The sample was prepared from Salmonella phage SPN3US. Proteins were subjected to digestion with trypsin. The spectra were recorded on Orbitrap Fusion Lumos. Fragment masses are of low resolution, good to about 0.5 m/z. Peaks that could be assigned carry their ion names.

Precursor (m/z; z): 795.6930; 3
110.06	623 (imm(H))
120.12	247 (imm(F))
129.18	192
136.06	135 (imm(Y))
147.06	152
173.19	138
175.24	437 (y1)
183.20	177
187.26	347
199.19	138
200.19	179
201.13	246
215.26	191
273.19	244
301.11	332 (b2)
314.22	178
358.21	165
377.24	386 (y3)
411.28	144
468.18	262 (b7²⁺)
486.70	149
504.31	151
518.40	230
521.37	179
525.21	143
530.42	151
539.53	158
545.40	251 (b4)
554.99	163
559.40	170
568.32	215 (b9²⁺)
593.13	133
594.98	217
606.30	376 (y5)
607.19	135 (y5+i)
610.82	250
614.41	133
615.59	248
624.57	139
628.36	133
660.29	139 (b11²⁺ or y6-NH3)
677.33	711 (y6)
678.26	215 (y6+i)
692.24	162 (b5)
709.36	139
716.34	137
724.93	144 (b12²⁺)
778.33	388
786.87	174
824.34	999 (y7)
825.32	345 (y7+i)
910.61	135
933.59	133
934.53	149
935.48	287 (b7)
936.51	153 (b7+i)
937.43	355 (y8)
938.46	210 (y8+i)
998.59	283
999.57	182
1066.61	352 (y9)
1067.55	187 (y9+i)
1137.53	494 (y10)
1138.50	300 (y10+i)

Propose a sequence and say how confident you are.
HYDEM[Oxidation]KDVTIAELFANDSDR
Reliability: 0.99

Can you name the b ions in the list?
b2, b4, b5, b7, b9 and b12.

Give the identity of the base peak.
The ion at m/z 824.34 is y7, corresponding to the last 7 residues (FANDSDR), charge 1+.

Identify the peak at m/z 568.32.
mz=568.32; ion=b9²⁺; description=the first 9 residues (HYDEMKDVT), charge 2+

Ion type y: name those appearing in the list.
y1, y3, y5, y6, y7, y8, y9 and y10.